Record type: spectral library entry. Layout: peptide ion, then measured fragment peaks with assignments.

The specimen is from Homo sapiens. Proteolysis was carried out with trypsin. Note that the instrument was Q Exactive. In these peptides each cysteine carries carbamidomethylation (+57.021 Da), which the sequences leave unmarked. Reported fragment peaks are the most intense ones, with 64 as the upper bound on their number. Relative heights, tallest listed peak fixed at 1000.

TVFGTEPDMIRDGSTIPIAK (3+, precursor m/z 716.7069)
101.072; 78
120.081; 244 <Imm-F>
128.107; 36
129.102; 145 <y1-H2O>
130.087; 42 <y1-NH3>
136.076; 22
147.113; 62 <y1>
160.043; 20
173.129; 1000 <a2>
178.053; 19
183.149; 51 <internal IP-CO>
200.140; 31 <y2-H2O>
201.124; 333 <b2>
204.134; 54
205.097; 44 <internal FG>
211.144; 46 <internal IP>
212.041; 25
213.087; 31 <internal PD>
217.914; 25
217.942; 24
218.150; 166 <y2>
231.098; 17 <internal TE>
251.103; 117
258.091; 21
276.018; 90
279.097; 98
282.181; 70 <internal PIA>
288.135; 31 <internal FGT-H2O>
294.028; 18
306.144; 41 <internal FGT>
317.217; 23
372.132; 32
417.176; 42
428.287; 342 <y4>
435.186; 24 <internal FGTE>
505.273; 20
532.312; 24
592.968; 24
643.998; 17
651.368; 26 <y12²⁺>
661.349; 22
695.312; 20
757.406; 231 <y14²⁺>
786.471; 17 <y8>
808.421; 27
809.424; 32
821.928; 35 <y15²⁺>
840.424; 20
872.450; 61 <y16²⁺>
888.458; 32
888.952; 59
891.956; 17 <y17-H2O²⁺>
900.963; 140 <y17²⁺>
965.497; 30 <y18-H2O²⁺>
974.497; 224 <y18²⁺>
1023.512; 26
1052.508; 19
1053.511; 42
1086.525; 40
1373.635; 30
1492.706; 21
1514.808; 17
1520.712; 71
1522.687; 25
Est. probability: 0.99

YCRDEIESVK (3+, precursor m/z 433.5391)
101.071; 77
102.055; 134 <Imm-E>
110.071; 66
119.049; 96
120.081; 41
127.087; 52
129.066; 35
129.102; 772 <y1-H2O>
130.065; 98
130.086; 289 <y1-NH3>
136.076; 1000 <Imm-Y>
139.086; 46
143.118; 38
145.097; 36
147.044; 71
147.113; 437 <y1>
170.059; 63
175.118; 77
181.097; 70
183.149; 40
199.071; 38 <internal ES-H2O>
201.123; 32
204.134; 35
210.950; 42
211.144; 68
215.139; 32
217.081; 33 <internal ES>
218.485; 77
233.165; 60
239.113; 42
242.186; 38
246.181; 51 <y2>
258.145; 43
275.207; 66
299.717; 56
333.213; 110 <y3>
348.641; 33
363.186; 44
374.240; 72
388.292; 46
398.213; 48
401.187; 37
405.177; 49
423.234; 49
430.193; 45
431.209; 69
444.248; 78 <y4-H2O>
462.255; 122 <y4>
488.258; 46 <y8²⁺>
500.250; 39
501.375; 40
521.310; 100
532.271; 50
561.210; 49 <internal CRDE>
568.273; 298 <y9²⁺>
575.344; 46 <y5>
595.229; 33 <b4>
598.428; 93
696.274; 42 <a5>
724.271; 138 <b5>
764.358; 43
803.335; 52
890.359; 52
989.428; 38
Est. probability: 0.99

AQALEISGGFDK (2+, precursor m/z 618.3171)
101.071; 132 <Imm-Q>
102.055; 127 <Imm-E>
110.071; 87
114.091; 353
120.081; 534 <Imm-F>
129.102; 881 <y1-H2O>
130.065; 94
130.086; 127 <y1-NH3>
136.076; 645
147.112; 293 <y1>
157.133; 101 <internal AL-CO>
159.091; 92
166.049; 104
166.086; 130
175.119; 300
178.053; 50
181.060; 121
183.076; 410 <b2-NH3>
183.112; 47 <internal IS-H2O>
183.149; 99
185.128; 57 <internal AL>
199.072; 55
200.103; 1000 <b2>
200.138; 341
201.123; 88 <internal IS>
204.133; 49
212.103; 50
217.081; 233
217.715; 408
228.133; 111
231.097; 48
245.076; 61
246.181; 56
247.143; 56
254.113; 47 <b3-NH3>
262.138; 54 <y2>
271.140; 607 <b3>
272.139; 61
283.145; 250
289.161; 175
296.070; 60
304.041; 65
314.080; 129
339.202; 47
388.231; 179
466.227; 59 <y4>
488.214; 102
501.313; 49
523.249; 177 <y5>
588.347; 302
610.280; 375 <y6>
620.840; 53
717.388; 99
723.368; 284 <y7>
733.391; 271
846.474; 55
852.408; 366 <y8>
854.459; 53
893.446; 52
945.538; 107
965.493; 256 <y9>
1036.527; 445 <y10>
1108.603; 54
1121.471; 153
Est. probability: 0.99